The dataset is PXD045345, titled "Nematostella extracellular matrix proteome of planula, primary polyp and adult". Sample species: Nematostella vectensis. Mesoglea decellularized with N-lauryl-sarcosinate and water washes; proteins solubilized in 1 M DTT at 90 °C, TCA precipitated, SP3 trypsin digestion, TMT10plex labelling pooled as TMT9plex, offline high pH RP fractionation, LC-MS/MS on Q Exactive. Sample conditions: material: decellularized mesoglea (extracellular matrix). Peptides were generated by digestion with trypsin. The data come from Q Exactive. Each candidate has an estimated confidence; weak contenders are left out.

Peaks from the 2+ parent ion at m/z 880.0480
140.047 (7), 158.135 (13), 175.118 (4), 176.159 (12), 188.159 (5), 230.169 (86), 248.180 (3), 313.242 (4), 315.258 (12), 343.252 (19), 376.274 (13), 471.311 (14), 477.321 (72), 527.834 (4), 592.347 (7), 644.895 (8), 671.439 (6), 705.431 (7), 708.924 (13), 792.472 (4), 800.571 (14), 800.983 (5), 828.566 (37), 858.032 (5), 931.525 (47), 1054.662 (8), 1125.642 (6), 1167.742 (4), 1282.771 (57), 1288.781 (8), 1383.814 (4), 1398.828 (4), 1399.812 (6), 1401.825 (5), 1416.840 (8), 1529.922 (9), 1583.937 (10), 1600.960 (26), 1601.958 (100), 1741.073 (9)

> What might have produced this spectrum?
(tmt)-IQK(tmt)PELDTK(tmt) (confidence 99%)

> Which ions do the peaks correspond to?
230.169 cleaved tag | 315.258 a1 | 343.252 b1 | 376.274 y1 | 471.311 b2 | 477.321 y2 | 527.834 b5++ | 592.347 y3 | 644.895 y7++ | 705.431 y4 | 708.924 y8++ | 800.571 a3 | 828.566 b3 | 931.525 y6 | 1054.662 b5 | 1167.742 b6 | 1282.771 b7 | 1288.781 y7 | 1383.814 b8 | 1398.828 y8-H2O | 1399.812 y8-NH3 | 1416.840 y8

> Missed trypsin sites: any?
Missed sites: 0.

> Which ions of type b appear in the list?
b1, b2, b3, b5, b6, b7 and b8.

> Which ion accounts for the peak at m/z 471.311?
What appears at m/z 471.311 is b2, namely the first 2 residues (IQ), charge 1+.